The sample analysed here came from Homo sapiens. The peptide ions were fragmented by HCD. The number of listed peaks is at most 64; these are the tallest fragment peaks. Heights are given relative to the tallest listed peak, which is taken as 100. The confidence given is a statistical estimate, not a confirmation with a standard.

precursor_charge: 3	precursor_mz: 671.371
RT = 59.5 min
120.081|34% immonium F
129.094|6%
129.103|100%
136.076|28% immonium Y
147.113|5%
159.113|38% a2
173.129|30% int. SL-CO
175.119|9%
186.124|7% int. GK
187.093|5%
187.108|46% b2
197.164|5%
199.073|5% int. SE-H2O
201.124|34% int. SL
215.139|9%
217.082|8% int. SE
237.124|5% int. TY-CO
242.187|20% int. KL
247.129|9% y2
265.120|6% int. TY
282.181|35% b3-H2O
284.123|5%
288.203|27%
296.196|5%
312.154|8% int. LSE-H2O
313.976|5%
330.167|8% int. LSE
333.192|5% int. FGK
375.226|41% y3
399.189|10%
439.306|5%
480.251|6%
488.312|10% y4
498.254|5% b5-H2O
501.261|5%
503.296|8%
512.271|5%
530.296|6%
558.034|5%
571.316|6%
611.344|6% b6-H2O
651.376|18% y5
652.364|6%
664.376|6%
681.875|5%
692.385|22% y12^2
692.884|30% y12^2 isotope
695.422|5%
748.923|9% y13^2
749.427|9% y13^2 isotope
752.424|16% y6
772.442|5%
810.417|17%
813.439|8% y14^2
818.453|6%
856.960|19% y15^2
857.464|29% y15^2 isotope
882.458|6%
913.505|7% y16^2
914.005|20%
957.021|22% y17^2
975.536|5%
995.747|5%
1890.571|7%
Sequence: VSLSEIGFGKLETYIKLD
Confidence in the match: very strong
Next best: n/a
Calculated monoisotopic mass: 2011.0878 Da | Bonds covered: 11 of 17 | Source protein: Cyclin-dependent kinase 16 (CDK16, Q00536) | Organism: Homo sapiens | Residues the ladder does not order: G7-E12, L17-D18